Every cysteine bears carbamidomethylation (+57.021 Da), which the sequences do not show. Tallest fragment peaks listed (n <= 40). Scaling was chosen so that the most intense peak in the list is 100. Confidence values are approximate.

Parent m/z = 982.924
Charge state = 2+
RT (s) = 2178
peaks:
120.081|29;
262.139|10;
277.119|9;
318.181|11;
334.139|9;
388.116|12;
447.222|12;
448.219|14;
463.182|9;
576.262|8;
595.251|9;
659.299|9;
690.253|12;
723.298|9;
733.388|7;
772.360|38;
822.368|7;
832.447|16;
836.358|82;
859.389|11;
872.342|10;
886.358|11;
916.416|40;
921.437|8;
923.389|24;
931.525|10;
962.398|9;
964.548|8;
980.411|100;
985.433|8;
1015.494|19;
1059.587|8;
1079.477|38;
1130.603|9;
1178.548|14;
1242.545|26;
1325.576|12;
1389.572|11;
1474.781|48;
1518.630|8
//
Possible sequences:
  IGFEEM(ox)YVGSPGSM(ox)WDK (secure)
Elemental formula: C87H125N19O29S2; Intensity explained: 80%; Cleavages seen: 11 of 16; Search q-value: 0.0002; Precursor neutral mass: 1963.833 Da
Peak identities: imm(F) (120.081), y2 (262.139), int(FE) (277.119), b3 (318.181), int(GFE) (334.139), b4 (447.222), y3 (448.219), int(GFEE) (463.182), b5 (576.262), y4 (595.251), b6-64 (659.299), int(PGSM(ox)WD) (690.253), b6 (723.298), y7-64 (772.360), b7-64 (822.368), y7 (836.358), y8-64 (859.389), b7 (886.358), y9-64 (916.416), b8-64 (921.437), y8 (923.389), y9-18 (962.398), y9 (980.411), b8 (985.433), y10 (1079.477), y11-64 (1178.548), y11 (1242.545), y12-64 (1325.576), y12 (1389.572), y13 (1518.630)

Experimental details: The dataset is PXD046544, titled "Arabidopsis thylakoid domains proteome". Sample species: Arabidopsis thaliana. Experimental condition: strain: Col-0; genotype: wild type; material: thylakoid stroma lamellae fraction. For digestion, trypsin was used. These are HCD spectra acquired on Q Exactive.